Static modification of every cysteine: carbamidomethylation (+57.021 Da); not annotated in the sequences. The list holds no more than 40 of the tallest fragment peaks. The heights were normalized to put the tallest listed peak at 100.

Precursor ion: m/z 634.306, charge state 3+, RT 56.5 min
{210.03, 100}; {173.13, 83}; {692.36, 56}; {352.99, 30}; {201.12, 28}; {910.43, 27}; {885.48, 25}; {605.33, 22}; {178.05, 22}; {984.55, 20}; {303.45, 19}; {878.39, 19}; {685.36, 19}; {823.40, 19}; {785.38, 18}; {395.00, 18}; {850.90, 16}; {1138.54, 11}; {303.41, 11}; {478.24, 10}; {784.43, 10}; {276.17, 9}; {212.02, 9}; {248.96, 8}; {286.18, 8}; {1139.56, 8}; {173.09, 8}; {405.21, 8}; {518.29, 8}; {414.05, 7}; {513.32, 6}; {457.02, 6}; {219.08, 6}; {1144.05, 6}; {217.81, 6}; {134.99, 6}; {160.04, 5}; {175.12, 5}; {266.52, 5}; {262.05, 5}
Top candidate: SLMSSEKDISMSSLETR - 99%
Chemical formula: C76H133N21O31S2
Monoisotopic mass: 1899.8918 Da
Matched intensity: 47%
Source protein: Regulatory protein zeste (Dvir\GJ22426, B4LN18)
Residues: 83-99
What each peak is: 175.12 = y1 +R; 276.17 = y2 +T; 405.21 = y3 +E; 518.29 = y4 +L; 605.33 = y5 +S; 692.36 = y6 +S; 823.40 = y7 +M; 910.43 = y8 +S; 1138.54 = y10 +DI; 785.38 = y14²⁺; 850.90 = y15²⁺ +M; 201.12 = b2 +SL; 878.39 = b8; 173.13 = a2; 219.08 = int MS

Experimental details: Sample organism: Drosophila virilis. The sample: treatment: FLAG pull-down of MSL2vir-FLAG; extract: anti-FLAG affinity purification, on-bead tryptic digest. Enzyme used for proteolysis: trypsin. Note that the data were acquired on Q Exactive HF with HCD fragmentation.